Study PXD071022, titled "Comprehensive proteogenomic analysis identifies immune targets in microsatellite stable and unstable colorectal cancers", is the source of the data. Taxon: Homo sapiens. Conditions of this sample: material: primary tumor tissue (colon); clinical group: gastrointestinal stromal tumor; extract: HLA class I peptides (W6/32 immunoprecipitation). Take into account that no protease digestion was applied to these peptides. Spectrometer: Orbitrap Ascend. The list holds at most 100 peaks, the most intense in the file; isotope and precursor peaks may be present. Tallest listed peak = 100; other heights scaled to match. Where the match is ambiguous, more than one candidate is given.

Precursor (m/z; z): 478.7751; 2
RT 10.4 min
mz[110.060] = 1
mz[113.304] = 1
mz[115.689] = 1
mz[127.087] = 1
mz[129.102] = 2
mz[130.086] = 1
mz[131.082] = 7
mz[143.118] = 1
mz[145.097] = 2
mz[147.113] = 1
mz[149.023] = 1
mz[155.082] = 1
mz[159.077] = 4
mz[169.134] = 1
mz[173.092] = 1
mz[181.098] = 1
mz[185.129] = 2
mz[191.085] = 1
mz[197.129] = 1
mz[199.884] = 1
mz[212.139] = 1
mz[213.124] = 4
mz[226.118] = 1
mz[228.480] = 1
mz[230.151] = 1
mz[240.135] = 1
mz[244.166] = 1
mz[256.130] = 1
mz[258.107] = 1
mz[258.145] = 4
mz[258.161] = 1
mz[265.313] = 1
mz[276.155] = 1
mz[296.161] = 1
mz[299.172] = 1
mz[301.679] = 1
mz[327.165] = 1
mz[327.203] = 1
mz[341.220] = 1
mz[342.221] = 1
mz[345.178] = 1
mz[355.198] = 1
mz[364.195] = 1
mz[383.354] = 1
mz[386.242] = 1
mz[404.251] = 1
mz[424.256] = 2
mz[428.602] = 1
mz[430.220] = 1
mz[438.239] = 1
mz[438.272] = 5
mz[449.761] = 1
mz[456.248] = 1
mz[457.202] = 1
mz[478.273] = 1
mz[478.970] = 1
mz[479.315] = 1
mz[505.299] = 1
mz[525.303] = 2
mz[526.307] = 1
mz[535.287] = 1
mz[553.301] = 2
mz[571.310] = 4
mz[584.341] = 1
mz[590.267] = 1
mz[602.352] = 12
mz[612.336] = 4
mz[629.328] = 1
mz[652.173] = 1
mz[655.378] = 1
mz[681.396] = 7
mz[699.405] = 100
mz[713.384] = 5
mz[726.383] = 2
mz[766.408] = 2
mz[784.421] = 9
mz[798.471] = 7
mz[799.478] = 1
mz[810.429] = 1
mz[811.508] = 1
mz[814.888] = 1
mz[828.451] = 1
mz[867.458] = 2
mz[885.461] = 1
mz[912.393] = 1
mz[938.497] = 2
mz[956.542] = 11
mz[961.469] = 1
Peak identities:
y1: 147.113
y2: 276.155
y3: 404.251
y4: 505.299
y5: 602.352
y5^2: 301.679
y6: 699.405
y7: 798.471
b2: 159.077
b3: 258.145
b4: 355.198
b6: 553.301
b7: 681.396
y1-H2O: 129.102
y1-NH3: 130.086
y3-H2O: 386.242
y5-H2O: 584.341
b3-H2O: 240.135
b6-H2O: 535.287
a2: 131.082
a3: 230.151
a4: 327.203
a6: 525.303
precursor: 956.542
internal VP-CO: 169.134
internal VP: 197.129
internal PPT: 296.161
internal PPTK: 424.256
internal PTKE: 456.248
a6 iso1: 526.307
y7 iso1: 799.478
Likeliest peptide: SAVPPTKEK
Assignment confidence: good, 95%
Calculated monoisotopic mass: 955.5338 Da
Mass error: +1.9 ppm
Matched intensity: 75%
Backbone bonds with an ion: 7 of 8
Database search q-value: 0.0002
From protein: Ankyrin repeat and KH domain-containing protein 1 (ANKHD1, Q8IWZ3)
Taxon: Homo sapiens
Observed mass: 955.536 Da